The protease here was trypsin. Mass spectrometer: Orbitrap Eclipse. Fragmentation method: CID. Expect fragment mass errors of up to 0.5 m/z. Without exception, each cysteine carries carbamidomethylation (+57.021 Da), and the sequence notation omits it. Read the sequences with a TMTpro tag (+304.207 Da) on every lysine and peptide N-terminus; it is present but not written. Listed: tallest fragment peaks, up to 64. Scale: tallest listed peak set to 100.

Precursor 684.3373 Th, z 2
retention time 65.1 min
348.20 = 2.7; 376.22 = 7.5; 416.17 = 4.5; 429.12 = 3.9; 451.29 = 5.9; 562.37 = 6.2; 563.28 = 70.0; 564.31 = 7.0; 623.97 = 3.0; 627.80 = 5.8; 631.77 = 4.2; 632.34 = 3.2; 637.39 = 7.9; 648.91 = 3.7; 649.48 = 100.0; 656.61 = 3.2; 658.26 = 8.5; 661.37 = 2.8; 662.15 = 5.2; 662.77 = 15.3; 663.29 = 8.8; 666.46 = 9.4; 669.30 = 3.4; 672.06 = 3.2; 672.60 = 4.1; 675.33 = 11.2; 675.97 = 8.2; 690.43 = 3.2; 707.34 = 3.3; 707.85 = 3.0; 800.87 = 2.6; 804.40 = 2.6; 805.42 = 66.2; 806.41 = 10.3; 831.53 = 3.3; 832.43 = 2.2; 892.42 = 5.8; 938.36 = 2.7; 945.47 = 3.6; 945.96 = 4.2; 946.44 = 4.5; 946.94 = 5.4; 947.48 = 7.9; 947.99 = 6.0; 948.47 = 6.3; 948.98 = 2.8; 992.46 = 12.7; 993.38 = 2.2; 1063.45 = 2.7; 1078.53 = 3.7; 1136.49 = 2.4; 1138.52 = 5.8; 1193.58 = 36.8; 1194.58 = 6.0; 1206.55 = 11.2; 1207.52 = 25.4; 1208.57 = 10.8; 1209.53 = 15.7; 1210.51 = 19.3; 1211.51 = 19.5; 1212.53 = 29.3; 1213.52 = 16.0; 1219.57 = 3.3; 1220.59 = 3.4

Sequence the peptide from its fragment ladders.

The neutral mass is 1366.660 Da for the 2+ precursor at m/z 684.3373.

y ladder, read from the C-terminal end, beginning with water plus a proton (19.018):
y? 563.28: +544.26 = a gap, left open
y? 806.41: +243.13 = tentatively D + Q, or E + N, or G + W, or R + S, order unknown
y? 992.46: +186.05 = W
The whole peptide (MH+) lies 375.21 above the last y ion, matching A with the terminal +304.21

b series, reading in from the N-terminus, initial value a proton (1.007):
b1 376.22: +375.21 = A with the terminal +304.21
b2 562.37: +186.15 = W
b3 690.43: +128.06 = Q
b4 805.42: +114.99 = D
b5 892.42: +87.00 = S
b6 1078.53: +186.11 = W
b7 1193.58: +115.05 = D
MH+ less water exceeds the last b ion by 156.08, corresponding to R

Assigned peptide AWQDSWDR, theoretical mass 1366.659 Da.

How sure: very high
Peaks accounted for:
| m/z | ion |
|---|---|
| 563.28 | y4 |
| 806.41 | y6 |
| 992.46 | y7 |
| 376.22 | b1 |
| 562.37 | b2 |
| 690.43 | b3 |
| 805.42 | b4 |
| 892.42 | b5 |
| 1078.53 | b6 |
| 1193.58 | b7 |
| 661.37 | y5-NH3 |
| 348.20 | a1 |
| 675.33 | precursor-H2O++ |
| 564.31 | y4 13C |
| 993.38 | y7 13C |
| 1194.58 | b7 13C |